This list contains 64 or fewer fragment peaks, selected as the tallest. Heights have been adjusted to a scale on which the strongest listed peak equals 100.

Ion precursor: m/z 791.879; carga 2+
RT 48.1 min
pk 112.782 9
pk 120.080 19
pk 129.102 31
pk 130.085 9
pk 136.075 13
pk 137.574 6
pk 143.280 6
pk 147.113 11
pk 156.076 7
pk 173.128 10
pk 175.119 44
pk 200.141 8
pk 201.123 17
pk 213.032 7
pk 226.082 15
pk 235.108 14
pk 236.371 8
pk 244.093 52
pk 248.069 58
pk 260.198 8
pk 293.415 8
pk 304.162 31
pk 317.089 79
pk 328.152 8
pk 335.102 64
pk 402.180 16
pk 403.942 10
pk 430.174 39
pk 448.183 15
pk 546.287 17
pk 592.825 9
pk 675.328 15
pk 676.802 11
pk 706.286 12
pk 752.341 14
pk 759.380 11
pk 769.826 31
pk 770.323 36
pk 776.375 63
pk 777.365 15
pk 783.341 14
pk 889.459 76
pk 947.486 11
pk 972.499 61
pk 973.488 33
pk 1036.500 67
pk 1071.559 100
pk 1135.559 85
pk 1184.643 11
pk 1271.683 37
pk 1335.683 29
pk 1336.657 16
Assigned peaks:
mz,ion
175.119,y1 +R
304.162,y2 +E
546.287,y4 +LE
675.328,y5 +E
776.375,y6 +T
889.459,y7 +L
1036.500,y8 +M[Oxidation]
1135.559,y9 +V
1335.683,y11 +SI
248.069,b2 +SC[Carbamidomethyl]
335.102,b3 +S
448.183,b4 +I
972.499,y8-CH4SO
1071.559,y9-CH4SO
1184.643,y10-CH4SO
1271.683,y11-CH4SO
317.089,b3-H2O
430.174,b4-H2O
173.128,SI-CO internal
201.123,SI internal
Call: SC[Carbamidomethyl]SIVM[Oxidation]LTELEER (confidence 0.99)
Mods: carbamidomethylation on C2 and oxidation on M6
Matched intensity: 66%
Source protein: Receptor-type tyrosine-protein phosphatase alpha (Ptpra, P18052)
Position in protein: 653-665
Species: Mus musculus
Neutral mass: 1581.743 Da
Residues whose order the peaks leave open: S1-C2, L10-E11

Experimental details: Taxon: Mus musculus. The sample: medium: heavy lysine (13C6-lysine) diet. Proteolysis was carried out with trypsin. The fragmentation method was HCD, and the measurements were made on Q Exactive.